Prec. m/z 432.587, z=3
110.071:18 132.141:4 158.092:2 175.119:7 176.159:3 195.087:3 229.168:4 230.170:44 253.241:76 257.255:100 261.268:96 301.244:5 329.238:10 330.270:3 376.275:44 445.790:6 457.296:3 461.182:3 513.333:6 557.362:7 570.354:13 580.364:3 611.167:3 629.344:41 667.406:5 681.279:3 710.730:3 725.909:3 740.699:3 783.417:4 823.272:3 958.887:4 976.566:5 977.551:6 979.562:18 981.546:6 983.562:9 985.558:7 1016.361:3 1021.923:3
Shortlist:
  [TMT6plex]-VQGDPGHK[TMT6plex] - almost certain, 99%
PTMs: a TMT 6/10/11-plex tag on the N-terminus and a TMT 6/10/11-plex tag on K8 | Chemical formula: C51[13C]8H96N14[15N]2O16 | Intensity explained: 33% | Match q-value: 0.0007
Explained peaks: 230.170 (whole tag), 376.275 (y1+), 629.344 (b4+), 110.071 (imm H), 570.354 (y3+), 329.238 (b1+), 513.333 (y2+), 667.406 (y4+), 301.244 (a1+), 783.417 (b6+), 457.296 (b2+)

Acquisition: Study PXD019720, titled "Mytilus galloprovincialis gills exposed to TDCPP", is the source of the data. Sample species: Mytilus galloprovincialis. Sample details: run type: fraction series; material: gills; mixed conditions: control, solvent control (acetone) and TDCPP 10 µg/L at 7 and 28 days; extract: high pH reversed-phase peptide fraction; fraction: fraction 4. Protease used: trypsin. Acquired on LTQ Orbitrap Elite.